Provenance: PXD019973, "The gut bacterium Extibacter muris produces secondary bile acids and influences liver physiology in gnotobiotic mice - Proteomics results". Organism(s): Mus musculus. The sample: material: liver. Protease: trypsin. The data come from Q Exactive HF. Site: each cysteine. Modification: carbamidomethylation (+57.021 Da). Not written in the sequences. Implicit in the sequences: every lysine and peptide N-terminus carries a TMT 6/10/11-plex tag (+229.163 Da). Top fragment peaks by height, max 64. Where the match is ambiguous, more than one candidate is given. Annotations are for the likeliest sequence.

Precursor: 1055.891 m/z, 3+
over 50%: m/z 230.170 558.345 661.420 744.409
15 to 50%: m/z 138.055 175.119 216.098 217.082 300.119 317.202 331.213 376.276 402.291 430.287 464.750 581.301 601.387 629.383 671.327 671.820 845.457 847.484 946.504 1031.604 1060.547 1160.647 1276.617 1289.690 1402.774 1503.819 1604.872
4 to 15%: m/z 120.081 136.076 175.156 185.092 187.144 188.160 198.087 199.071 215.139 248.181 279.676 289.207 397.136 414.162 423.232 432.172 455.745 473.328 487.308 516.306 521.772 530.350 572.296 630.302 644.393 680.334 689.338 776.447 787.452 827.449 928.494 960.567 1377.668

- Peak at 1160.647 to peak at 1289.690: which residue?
  The separation is 129.043, consistent with glutamate (E) at residue mass 129.043.

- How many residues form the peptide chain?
  It has 25 residues.

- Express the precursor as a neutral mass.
  3164.651 Da [(m/z − 1.00728) × 3].

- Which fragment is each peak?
  y1 175.119; y3 661.420; y3++ 331.213; y4 776.447; y5 847.484; y6 960.567; y7 1031.604; y7++ 516.306; y8 1160.647; y9 1289.690; y10 1402.774; y11 1503.819; y12 1604.872; b1 317.202; b2 430.287; b3 558.345; b4 629.383; b5 744.409; b6 845.457; b7 946.504; b8 1060.547; b10 1276.617; b11 1377.668; y3-NH3 644.393; b6-H2O 827.449; b7-H2O 928.494; a1 289.207; a2 402.291; a3 530.350; a4 601.387; int LT-CO 187.144; int TN-H2O 198.087; int DT-H2O 199.071; int LT 215.139; int TN 216.098; int DT 217.082; int DTTN 432.172; int KE 487.308; tag ion 230.170

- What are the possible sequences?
  1. SLQADTTNTDTALTTLEEALADKER (0.99)

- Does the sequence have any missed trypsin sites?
  Total missed: 1 (after K23).

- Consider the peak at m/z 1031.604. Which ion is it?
  m/z 1031.604 is y7: the last 7 residues (ALADKER), charge 1+.

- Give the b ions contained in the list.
  b1, b2, b3, b4, b5, b6, b7, b8, b10 and b11.

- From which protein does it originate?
  ELKS/Rab6-interacting/CAST family member 1 (Erc1, Q99MI1), residues 603 to 627.